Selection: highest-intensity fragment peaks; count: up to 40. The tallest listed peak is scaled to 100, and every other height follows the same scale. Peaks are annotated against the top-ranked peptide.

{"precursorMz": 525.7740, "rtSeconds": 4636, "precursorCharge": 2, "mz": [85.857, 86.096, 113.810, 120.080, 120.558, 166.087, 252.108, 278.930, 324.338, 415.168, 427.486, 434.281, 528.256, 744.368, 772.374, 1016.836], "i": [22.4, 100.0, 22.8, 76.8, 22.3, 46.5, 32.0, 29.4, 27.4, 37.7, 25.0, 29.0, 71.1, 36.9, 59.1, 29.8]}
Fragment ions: 166.087 -> y1 +F; 252.108 -> b2 +HN; 415.168 -> b3 +Y; 528.256 -> b4 +I; 772.374 -> b6 +PF; 86.096 -> imm L/I; 120.080 -> imm F
Proposed sequence: HNYIPFLF - 99%
Monoisotopic mass: 1049.5335 Da
Mass error: -0.0 ppm
Matched intensity: 63%
Backbone bonds with an ion: 5 of 7
Protein: Ubiquitin carboxyl-terminal hydrolase 2 (UCH2, O04482)
Taxon: Arabidopsis thaliana
Termini: one end was not made by the enzyme
Order not fixed by the main ion series: H1-N2, P5-F6

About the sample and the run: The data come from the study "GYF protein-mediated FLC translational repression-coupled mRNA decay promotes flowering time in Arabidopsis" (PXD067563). The sample under study is from Arabidopsis thaliana. The protein sample was treated with trypsin for digestion. Recorded with HCD fragmentation (instrument: Orbitrap Eclipse).